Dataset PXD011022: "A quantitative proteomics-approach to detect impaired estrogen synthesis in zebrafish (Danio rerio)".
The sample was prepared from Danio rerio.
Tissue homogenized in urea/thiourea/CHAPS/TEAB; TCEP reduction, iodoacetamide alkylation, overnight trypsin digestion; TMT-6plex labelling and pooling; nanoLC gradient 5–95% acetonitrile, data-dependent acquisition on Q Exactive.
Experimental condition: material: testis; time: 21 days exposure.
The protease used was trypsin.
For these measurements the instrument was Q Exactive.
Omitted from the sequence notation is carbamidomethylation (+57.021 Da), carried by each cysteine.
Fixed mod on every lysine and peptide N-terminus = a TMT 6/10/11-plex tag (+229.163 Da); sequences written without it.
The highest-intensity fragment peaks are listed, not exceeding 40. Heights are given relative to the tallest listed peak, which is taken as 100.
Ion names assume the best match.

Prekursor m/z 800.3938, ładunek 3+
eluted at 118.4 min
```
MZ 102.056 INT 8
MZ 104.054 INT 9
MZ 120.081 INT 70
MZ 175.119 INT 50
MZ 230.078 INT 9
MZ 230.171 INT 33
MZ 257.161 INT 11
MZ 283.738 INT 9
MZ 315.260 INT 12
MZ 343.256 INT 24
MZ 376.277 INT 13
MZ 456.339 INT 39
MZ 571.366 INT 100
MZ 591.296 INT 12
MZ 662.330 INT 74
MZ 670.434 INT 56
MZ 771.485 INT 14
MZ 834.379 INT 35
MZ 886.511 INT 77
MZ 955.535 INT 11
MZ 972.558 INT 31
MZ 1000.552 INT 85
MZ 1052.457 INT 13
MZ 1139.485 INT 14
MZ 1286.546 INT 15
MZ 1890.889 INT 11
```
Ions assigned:
175.119 y1 +R
591.296 y5
662.330 y6 +A
834.379 y8 +GD
1052.457 y10 +SM
1139.485 y11 +S
1286.546 y12 +F
343.256 b1 +I
456.339 b2 +L
571.366 b3 +D
670.434 b4 +V
771.485 b5 +T
886.511 b6 +D
1000.552 b7 +N
257.161 y2-NH3
315.260 a1
972.558 a7
230.078 int(DN)
102.056 immonium E
104.054 immonium M
120.081 immonium F
230.171 cleaved tag
Suggested sequence: ILDVTDNIFSSMGDAGEMVR
Probability correct: 99%
Not ruled out: none in contention
Chemical formula: C99[13C]4H168N25[15N]O35S2
Cleavages seen: 14 of 19
Source protein: Talin-1 isoform X1 (tln1, A0A8M2B1K5)
Species: Danio rerio
Precursor neutral mass: 2398.160 Da